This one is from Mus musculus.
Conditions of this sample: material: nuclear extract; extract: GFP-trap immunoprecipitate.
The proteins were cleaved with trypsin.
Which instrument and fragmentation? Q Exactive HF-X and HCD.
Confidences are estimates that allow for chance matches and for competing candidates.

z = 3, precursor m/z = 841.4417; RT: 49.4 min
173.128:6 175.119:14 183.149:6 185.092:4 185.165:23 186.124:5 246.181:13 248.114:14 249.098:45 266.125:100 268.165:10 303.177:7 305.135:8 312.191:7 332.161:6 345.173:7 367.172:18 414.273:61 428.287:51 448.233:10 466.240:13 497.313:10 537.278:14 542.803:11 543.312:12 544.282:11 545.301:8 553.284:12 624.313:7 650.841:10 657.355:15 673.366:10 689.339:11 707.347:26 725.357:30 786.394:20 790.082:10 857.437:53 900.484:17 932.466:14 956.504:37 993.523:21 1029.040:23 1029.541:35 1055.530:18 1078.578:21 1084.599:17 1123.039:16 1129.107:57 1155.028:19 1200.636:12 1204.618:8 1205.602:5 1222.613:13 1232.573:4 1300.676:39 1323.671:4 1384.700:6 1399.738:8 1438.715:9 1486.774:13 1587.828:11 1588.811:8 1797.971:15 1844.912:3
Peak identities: y2 +VK at 246.181, y4 +PA at 414.273, y5 +E at 543.312, y6 +N at 657.355, y7 +E at 786.394, y8 +A at 857.437, y9 +V at 956.504, y10 +K at 1084.599, y10^2 at 542.803, y12 +TD at 1300.676, y12^2 at 650.841, y13 +V at 1399.738, y14 +S at 1486.774, y15 +T at 1587.828, y17 +PL at 1797.971, y19^2 +ST at 993.523, y20^2 +A at 1029.040, y21^2 +V at 1078.578, y22^2 +T at 1129.107, b2 +HQ at 266.125, b3 +T at 367.172, b4 +V at 466.240, b5 +A at 537.278, b6 +S at 624.313, b7 +T at 725.357, b14 at 1438.715, b2-H2O at 248.114, b2-NH3 at 249.098, b4-H2O at 448.233, b7-H2O at 707.347, b11-H2O^2 at 553.284, int. PAV at 268.165, int. TPL at 312.191, y20^2 13C at 1029.541
Top hit: HQTVASTPLTSVTDKVAENEPAVK - confident
PTMs: none
Chemical formula: C108H180N30O39
Calculated monoisotopic mass: 2521.3024 Da
Mass error: +0.3 ppm
Source protein: Anillin (Anln, Q8K298)
Protein positions: 472-495
Protein's organism: Mus musculus
Precursor neutral mass: 2521.303 Da